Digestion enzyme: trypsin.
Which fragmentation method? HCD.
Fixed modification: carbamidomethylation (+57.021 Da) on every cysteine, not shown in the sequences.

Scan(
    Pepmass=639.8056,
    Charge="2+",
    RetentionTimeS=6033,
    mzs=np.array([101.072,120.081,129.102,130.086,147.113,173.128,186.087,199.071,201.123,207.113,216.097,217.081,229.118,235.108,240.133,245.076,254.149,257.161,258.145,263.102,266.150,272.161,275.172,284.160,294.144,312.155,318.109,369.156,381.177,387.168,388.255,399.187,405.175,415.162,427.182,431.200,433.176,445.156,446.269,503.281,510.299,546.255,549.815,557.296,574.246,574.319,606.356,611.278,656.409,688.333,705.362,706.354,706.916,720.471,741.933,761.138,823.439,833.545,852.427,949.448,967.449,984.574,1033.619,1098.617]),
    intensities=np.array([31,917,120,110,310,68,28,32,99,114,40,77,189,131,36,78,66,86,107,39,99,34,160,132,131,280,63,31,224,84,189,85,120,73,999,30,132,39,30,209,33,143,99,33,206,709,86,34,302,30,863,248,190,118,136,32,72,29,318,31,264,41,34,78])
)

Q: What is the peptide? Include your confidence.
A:
1. [Gln->pyro-Glu]-QSIDFMADLQK | 99%

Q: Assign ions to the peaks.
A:
  101.072 Imm-Q
  120.081 Imm-F
  129.102 y1-H2O
  130.086 y1-NH3
  147.113 y1
  173.128 SI-CO internal
  199.071 b2
  201.123 SI internal
  229.118 ID internal
  235.108 DF-CO internal
  257.161 y2-H2O
  258.145 y2-NH3
  263.102 DF internal
  275.172 y2
  284.160 a3
  294.144 b3-H2O
  312.155 b3
  318.109 MAD internal
  388.255 y3
  399.187 a4
  427.182 b4
  503.281 y4
  546.255 a5
  557.296 y5-NH3
  574.246 b5
  574.319 y5
  688.333 y6-NH3
  705.362 y6
  852.427 y7
  949.448 y8-H2O
  967.449 y8

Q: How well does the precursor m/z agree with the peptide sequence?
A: By calculation the m/z is 639.8054, which means an error of +0.4 ppm.